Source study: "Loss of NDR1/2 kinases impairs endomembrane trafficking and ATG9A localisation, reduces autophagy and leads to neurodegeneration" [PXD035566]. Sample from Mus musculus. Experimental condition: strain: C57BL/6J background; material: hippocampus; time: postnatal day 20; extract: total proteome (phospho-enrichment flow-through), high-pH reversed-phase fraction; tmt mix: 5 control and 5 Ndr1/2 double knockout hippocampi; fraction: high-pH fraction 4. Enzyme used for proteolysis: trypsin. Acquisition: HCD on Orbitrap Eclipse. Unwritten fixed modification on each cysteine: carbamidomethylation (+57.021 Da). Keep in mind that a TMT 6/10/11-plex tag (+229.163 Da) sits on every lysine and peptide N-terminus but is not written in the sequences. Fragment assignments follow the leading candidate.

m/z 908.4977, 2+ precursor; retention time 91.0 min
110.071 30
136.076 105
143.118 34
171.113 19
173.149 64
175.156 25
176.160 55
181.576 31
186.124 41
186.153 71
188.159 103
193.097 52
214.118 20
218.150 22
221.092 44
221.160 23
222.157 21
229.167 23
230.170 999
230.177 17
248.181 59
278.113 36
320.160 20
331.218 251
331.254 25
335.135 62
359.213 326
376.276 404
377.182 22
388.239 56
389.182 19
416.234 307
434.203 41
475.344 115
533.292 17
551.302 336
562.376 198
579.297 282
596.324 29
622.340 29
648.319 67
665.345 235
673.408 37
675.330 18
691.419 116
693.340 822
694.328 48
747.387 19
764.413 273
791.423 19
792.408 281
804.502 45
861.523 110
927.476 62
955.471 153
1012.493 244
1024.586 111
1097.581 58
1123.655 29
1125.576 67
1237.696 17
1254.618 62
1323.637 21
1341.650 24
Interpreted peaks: y1+ +K = 376.276; y2+ +V = 475.344; y3+ +S = 562.376; y4+ +E = 691.419; y5+ +I = 804.502; y6+ +G = 861.523; y7+ +Y = 1024.586; y8+ +V = 1123.655; y9+ +N = 1237.696; b1+ +E = 359.213; b2+ +G = 416.234; b3+ +Y = 579.297; b4+ +N = 693.340; b5+ +V = 792.408; b6+ +Y = 955.471; b7+ +G = 1012.493; b8+ +I = 1125.576; b9+ +E = 1254.618; b10+ +S = 1341.650; y4-H2O+ = 673.408; b4-H2O+ = 675.330; b10-H2O+ = 1323.637; a1+ = 331.218; a2+ = 388.239; a3+ = 551.302; a4+ = 665.345; a5+ = 764.413; a6+ = 927.476; a8+ = 1097.581; int GI-CO = 143.118; int GI = 171.113; int NV-CO = 186.124; int GY-CO = 193.097; int NV = 214.118; int GY = 221.092; int YN = 278.113; int VYG = 320.160; int GYN = 335.135; int YNV = 377.182; int GYNV = 434.203; immonium Y = 136.076; cleaved tag = 230.170
Best hit: EGYNVYGIESVK (confident)
Mods: only the fixed ones | Formula: C77[13C]8H132N16[15N]2O25 | Calculated monoisotopic mass: 1814.9820 Da | Mass error: -0.6 ppm | Intensity explained: 89% | Cleavages seen: 11 of 11 | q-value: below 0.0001 | Source protein: Glutamate receptor 2 (Gria2, P23819) | Residues the ladder does not order: none